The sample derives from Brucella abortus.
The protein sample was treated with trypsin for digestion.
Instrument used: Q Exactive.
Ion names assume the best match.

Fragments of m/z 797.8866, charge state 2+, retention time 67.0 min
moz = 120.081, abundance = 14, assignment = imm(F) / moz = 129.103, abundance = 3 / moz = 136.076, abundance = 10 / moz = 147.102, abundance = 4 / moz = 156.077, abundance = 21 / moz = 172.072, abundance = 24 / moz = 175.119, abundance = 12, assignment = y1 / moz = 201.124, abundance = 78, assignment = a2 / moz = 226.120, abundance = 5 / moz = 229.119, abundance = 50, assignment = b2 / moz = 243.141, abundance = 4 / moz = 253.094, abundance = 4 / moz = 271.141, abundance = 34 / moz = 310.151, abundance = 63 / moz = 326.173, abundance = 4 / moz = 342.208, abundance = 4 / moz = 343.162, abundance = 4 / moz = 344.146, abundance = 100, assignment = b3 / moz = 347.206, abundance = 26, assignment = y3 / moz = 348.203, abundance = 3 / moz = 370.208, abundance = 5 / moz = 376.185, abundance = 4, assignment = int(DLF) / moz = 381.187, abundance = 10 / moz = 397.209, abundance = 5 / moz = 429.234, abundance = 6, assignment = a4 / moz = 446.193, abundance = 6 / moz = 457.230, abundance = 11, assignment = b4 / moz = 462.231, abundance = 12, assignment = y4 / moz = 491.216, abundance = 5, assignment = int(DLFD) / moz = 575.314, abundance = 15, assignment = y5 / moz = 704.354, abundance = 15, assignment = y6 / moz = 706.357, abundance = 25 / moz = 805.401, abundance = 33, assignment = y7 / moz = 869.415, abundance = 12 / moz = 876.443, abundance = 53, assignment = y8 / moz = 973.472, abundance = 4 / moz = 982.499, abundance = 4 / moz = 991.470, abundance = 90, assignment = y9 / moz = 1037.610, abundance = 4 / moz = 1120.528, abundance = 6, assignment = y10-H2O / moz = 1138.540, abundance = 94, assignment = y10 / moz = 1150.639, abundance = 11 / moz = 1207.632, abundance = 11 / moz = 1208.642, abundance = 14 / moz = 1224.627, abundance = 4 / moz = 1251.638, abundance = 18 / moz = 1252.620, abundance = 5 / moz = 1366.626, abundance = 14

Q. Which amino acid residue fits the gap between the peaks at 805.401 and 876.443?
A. Subtraction gives 71.042, which matches the residue mass of alanine (A) (71.037).

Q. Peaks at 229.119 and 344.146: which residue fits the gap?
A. The spacing of 115.027 matches aspartate (D), whose residue mass is 115.027.

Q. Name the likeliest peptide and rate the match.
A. DLDLFDATEIDTAR
Match confidence: 0.99

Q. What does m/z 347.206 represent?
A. The peak at m/z 347.206 is assigned to y3, which represents the last 3 residues (TAR), charge 1+.

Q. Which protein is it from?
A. PmbA (pmbA, Q579N4), residues 114 to 127.

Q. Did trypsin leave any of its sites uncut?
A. Missed sites: 0.

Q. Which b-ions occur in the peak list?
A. b2, b3 and b4.